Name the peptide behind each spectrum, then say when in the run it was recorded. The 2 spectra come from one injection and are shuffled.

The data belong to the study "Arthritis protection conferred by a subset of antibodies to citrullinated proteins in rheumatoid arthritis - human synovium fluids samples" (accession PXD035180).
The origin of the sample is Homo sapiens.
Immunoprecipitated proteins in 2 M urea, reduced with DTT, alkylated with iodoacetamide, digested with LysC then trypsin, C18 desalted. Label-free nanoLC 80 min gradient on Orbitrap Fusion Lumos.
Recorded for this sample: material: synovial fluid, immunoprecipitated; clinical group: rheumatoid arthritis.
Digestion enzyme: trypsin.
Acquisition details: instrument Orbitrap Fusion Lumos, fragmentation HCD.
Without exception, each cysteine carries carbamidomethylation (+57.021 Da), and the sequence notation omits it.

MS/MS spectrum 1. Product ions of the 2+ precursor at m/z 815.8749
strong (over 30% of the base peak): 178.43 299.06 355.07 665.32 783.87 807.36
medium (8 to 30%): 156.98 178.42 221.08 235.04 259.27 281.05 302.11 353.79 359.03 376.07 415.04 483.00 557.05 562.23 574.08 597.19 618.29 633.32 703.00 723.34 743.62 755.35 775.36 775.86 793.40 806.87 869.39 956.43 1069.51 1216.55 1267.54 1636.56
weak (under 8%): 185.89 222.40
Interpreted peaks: y5 at 618.29, y6 at 755.35, y7 at 869.39, y8 at 956.43, y9 at 1069.51, y10 at 1216.55, y11(2+) at 665.32, b2 at 302.11, b4 at 562.23, y11-CH4SO(2+) at 633.32, p-CH4SO(2+) at 783.87, p-H2O(2+) at 806.87, p-NH3(2+) at 807.36
Candidate peptides:
1. WDIM(+15.99)ISNHQNSNR 99%
RT: 49.2 min

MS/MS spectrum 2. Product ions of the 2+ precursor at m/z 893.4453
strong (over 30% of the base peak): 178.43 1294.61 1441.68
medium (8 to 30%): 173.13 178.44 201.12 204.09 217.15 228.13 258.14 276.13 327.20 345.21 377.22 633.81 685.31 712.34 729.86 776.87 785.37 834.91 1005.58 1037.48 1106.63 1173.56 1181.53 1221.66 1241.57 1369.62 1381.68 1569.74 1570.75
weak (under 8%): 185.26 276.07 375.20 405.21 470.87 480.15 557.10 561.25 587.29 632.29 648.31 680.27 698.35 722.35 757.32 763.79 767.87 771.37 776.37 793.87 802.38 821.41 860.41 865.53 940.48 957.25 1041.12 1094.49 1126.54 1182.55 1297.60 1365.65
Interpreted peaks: y2 at 217.15, y3 at 345.21, y9 at 1005.58, y10 at 1106.63, y11 at 1221.66, y12 at 1381.68, b2 at 201.12, b3 at 258.14, b4 at 405.21, b6 at 680.27, b11 at 1181.53, b12 at 1294.61, b13 at 1441.68, b14 at 1569.74, b14(2+) at 785.37, b15(2+) at 834.91, y3-H2O at 327.20, b13-H2O(2+) at 712.34, b14-H2O(2+) at 776.37, b14-NH3(2+) at 776.87, a2 at 173.13, a4 at 377.22, int QV at 228.13, int CD at 276.07, int FQ at 276.13, int FQV at 375.20, int GFCD at 480.15, b14 iso1 at 1570.75
Candidate peptides:
1. SLGFCDTTNKGLFQVV 99%
RT: 82.9 min